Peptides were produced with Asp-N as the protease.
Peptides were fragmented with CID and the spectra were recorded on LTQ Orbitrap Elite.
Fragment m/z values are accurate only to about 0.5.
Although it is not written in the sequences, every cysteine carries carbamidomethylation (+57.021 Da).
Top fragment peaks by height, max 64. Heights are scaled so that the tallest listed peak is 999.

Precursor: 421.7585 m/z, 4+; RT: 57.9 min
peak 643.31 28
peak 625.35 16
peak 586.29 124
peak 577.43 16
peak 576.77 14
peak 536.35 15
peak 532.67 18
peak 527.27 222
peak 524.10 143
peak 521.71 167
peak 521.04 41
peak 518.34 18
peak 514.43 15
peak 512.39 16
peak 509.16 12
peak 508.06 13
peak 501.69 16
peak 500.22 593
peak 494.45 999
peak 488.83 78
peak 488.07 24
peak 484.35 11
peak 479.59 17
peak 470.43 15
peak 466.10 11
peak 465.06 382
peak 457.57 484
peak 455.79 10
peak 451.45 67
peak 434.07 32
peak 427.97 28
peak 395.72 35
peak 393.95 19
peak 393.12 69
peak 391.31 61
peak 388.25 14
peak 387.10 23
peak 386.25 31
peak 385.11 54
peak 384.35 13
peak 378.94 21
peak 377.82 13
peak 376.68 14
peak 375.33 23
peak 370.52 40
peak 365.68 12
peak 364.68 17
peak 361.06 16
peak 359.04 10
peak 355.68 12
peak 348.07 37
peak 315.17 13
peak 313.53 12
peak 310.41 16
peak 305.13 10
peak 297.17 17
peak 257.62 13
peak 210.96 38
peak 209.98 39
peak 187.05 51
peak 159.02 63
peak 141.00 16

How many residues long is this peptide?
The peptide has 15 residues.

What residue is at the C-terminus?
Alanine, i.e. A.

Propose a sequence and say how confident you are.
DAQAKELTVRIKKLA
How sure: almost certain, 99%

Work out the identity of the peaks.
159.02 = a2+, 187.05 = b2+, 378.94 = b7++, 457.57 = y12+++, 465.06 = y8++, 500.22 = y13+++, 521.71 = y9++, 524.10 = y14+++, 586.29 = y10++, 643.31 = b6+